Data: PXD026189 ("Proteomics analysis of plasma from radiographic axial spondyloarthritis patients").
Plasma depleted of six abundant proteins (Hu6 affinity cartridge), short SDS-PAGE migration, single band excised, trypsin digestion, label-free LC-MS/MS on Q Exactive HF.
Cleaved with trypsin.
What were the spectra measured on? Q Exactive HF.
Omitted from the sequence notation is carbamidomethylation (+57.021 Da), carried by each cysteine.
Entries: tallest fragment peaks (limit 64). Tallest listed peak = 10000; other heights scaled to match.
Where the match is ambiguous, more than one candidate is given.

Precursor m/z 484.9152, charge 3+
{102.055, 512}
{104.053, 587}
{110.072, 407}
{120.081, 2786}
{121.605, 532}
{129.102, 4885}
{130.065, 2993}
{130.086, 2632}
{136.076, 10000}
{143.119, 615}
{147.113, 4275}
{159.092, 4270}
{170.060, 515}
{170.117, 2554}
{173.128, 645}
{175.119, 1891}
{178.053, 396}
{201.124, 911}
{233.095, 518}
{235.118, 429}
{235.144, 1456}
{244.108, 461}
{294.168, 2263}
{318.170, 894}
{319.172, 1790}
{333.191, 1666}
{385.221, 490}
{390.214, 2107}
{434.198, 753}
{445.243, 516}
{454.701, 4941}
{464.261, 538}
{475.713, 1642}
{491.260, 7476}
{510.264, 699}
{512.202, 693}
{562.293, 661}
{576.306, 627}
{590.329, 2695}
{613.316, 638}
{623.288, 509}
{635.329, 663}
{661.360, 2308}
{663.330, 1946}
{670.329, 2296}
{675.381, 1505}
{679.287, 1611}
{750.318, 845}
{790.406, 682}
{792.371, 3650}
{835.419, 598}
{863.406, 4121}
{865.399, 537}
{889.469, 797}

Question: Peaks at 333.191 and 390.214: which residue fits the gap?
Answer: The spacing of 57.023 matches glycine (G), whose residue mass is 57.021.

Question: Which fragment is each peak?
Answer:
104.053,immonium M
120.081,immonium F
129.102,y1-H2O+
130.086,y1-NH3+
147.113,y1+
159.092,immonium W
201.124,a2+
244.108,internal GW
333.191,y2+
385.221,b3+
390.214,y3+
491.260,y4+
590.329,y5+
635.329,a5+
661.360,y6+
663.330,b5+
670.329,y11++
790.406,y7+
792.371,b6+
863.406,b7+

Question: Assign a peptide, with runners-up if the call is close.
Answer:
* IDRFMQ[Deamidated]AVTGWK, very strong

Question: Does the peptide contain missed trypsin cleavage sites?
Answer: Yes: after R3 (1 in all).

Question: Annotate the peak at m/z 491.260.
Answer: The m/z 491.260 peak is y4+, meaning the last 4 residues (TGWK), charge 1+.

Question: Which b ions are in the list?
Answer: b3, b5, b6 and b7.

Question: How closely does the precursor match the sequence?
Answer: Expected m/z 484.9150; deviation +0.4 ppm.